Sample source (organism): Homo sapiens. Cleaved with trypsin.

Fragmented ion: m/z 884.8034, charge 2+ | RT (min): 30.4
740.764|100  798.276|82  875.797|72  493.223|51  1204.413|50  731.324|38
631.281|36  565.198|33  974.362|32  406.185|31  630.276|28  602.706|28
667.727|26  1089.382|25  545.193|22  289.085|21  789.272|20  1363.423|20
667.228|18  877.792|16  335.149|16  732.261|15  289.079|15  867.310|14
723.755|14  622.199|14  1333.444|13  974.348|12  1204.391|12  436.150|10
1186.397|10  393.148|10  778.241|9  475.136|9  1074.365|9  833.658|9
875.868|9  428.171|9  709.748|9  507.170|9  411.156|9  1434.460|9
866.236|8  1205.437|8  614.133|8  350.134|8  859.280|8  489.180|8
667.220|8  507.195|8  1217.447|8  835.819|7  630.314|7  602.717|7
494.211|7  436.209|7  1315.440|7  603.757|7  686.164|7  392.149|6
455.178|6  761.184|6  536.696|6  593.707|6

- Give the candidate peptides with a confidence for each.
  (ac)-MDFEDDY(ph)THSAC(cam)R (confidence 99%)

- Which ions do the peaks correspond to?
  289.085 = b2; 335.149 = y2; 406.185 = y3; 436.150 = b3; 493.223 = y4; 507.170 = int DFED; 545.193 = y8++; 565.198 = b4; 593.707 = y9-H2O++; 602.706 = y9++; 630.276 = y5; 667.228 = y10++; 667.727 = y10++ iso1; 731.324 = y6; 740.764 = y11++; 789.272 = y12-H2O++; 798.276 = y12++; 835.819 = p-H3PO4++; 875.797 = p-H2O++; 974.348 = y7; 1089.382 = y8; 1186.397 = y9-H2O; 1204.413 = y9; 1315.440 = y10-H2O; 1333.444 = y10; 1363.423 = b10; 1434.460 = b11

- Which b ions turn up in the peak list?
  b2, b3, b4, b10 and b11.